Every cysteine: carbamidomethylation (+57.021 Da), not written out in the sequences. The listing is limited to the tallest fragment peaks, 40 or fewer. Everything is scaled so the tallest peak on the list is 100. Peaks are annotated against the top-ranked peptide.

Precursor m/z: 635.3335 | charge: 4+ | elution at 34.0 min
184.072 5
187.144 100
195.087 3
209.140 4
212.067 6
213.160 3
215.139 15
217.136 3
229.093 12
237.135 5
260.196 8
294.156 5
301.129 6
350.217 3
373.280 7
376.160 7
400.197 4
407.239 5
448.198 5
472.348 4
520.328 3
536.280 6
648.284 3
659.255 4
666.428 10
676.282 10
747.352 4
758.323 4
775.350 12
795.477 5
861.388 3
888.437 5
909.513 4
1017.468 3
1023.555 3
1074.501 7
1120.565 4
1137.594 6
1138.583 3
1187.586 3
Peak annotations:
  187.144 y3++
  195.087 int. GH
  209.140 int. HV-CO
  213.160 int. VL
  215.139 b2
  229.093 int. NN
  237.135 int. HV
  260.196 y2
  294.156 int. GHV
  301.129 int. YH
  350.217 int. HVL
  373.280 y3
  376.160 int. NNF
  400.197 int. YHV
  407.239 int. GHVL
  448.198 int. FYH
  472.348 y4
  666.428 y6
  795.477 y7
  909.513 y8
  1023.555 y9
  1120.565 y10-NH3
  1137.594 y10
Sequence: TLNNFYHVLEGINNNEGHVLIK
Certainty: highly likely
Alternative assignments: none
Mods: none
Chemical formula: C114H176N32O34
Theoretical neutral mass: 2537.3027 Da
Precursor error: +0.9 ppm
Share of listed intensity explained: 73%
Cleavages seen: 9 of 21
Termini: one end was not made by the enzyme
Order taken from the database: T1-L2, N3-I12, G17-H18, I21-K22

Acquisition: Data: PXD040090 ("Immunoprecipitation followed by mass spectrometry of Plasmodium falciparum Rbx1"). The sample material stems from Plasmodium falciparum 3D7. Experimental condition: treatment: Myc-Trap immunoprecipitation; extract: anti-Myc immunoprecipitate eluate. Protease for the digest: trypsin. Precursors were fragmented using HCD; instrument: Q Exactive HF.